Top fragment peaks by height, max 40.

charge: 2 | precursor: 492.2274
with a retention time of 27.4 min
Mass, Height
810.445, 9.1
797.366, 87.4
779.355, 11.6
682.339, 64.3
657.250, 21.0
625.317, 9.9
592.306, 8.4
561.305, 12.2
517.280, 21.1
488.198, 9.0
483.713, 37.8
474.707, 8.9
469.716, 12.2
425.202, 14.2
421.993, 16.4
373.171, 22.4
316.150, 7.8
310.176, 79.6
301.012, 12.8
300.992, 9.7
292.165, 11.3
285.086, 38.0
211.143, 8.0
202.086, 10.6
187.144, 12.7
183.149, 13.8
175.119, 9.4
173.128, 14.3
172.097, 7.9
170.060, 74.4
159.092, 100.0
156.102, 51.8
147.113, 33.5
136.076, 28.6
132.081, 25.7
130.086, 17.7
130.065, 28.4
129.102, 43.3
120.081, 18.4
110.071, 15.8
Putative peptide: WDGK[+72.0211]DYK
Confidence: fairly confident, 90%
Modified residues: lactylation on K4
Chemical formula: C45H62N10O15
Monoisotopic mass: 982.4396 Da
Intensity explained: 58%
Bond coverage: 6 of 6
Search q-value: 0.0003
Neutral mass: 982.440 Da
Identified fragments: 147.113 y1 +K; 310.176 y2 +Y; 425.202 y3 +D; 625.317 y4 +K[+72.0211]; 682.339 y5 +G; 797.366 y6 +D; 129.102 y1-18; 130.086 y1-17; 292.165 y2-18; 779.355 y6-18; 657.250 b5-17; 483.713 p-17^2+; 316.150 internal K[+72.0211]D; 373.171 internal DGK[+72.0211]; 488.198 internal DGK[+72.0211]D; 136.076 immonium Y; 159.092 immonium W

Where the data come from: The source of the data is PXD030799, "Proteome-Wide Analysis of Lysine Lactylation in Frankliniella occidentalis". organism=Frankliniella sp. BIOUG14947-G11. The protein sample was treated with trypsin for digestion. Acquisition: HCD on Q Exactive HF.